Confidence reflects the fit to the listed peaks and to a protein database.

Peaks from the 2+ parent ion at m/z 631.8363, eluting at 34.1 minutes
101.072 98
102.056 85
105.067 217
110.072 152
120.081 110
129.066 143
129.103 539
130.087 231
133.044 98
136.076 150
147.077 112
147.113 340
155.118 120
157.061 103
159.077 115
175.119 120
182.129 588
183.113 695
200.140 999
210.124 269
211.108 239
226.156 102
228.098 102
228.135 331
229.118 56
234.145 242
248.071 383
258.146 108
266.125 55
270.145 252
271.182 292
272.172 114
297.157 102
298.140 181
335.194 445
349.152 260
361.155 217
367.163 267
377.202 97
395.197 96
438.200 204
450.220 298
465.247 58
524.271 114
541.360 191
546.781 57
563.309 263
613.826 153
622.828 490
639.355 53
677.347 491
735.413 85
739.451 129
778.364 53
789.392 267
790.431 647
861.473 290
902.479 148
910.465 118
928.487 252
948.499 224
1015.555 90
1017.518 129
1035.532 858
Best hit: QVSSALNLDTSK
Probability: 99%
Modified residues: none
Calculated monoisotopic mass: 1261.6514 Da
Mass error: +5.3 ppm
Explained intensity: 54%
Cleavages seen: 10 of 11
Protein: Neuroblast differentiation-associated protein AHNAK (AHNAK, Q09666)
Position in protein: 5601-5612
Neutral mass: 1261.658 Da
Specificity: one end was not made by the enzyme
Residues the ladder does not order: Q1-V2
Interpreted peaks:
101.072 → a_1
129.103 → y_1-H2O
130.087 → y_1-NH3
147.113 → y_1
159.077 → SA internal
200.140 → a_2
210.124 → b_2-H2O
211.108 → b_2-NH3
228.135 → b_2
229.118 → LD internal
234.145 → y_2
297.157 → b_3-H2O
298.140 → b_3-NH3
335.194 → y_3
450.220 → y_4
563.309 → y_5
622.828 → precursor-H2O^2+
677.347 → y_6
790.431 → y_7
861.473 → y_8
910.465 → b_9-H2O
948.499 → y_9
1017.518 → y_10-H2O
1035.532 → y_10

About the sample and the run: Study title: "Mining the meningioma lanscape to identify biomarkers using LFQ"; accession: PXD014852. Derived from Homo sapiens. Snap-frozen tissue washed in PBS, lysed in 8 M urea with sonication, trypsin digested, C18 cleanup; 1 µg peptides on nano-LC Q Exactive, 240 min gradient, label-free DDA. Sample details: material: brain tumor tissue; clinical group: meningioma. The proteins had been digested by trypsin. MS instrument: Q Exactive | fragmentation: HCD.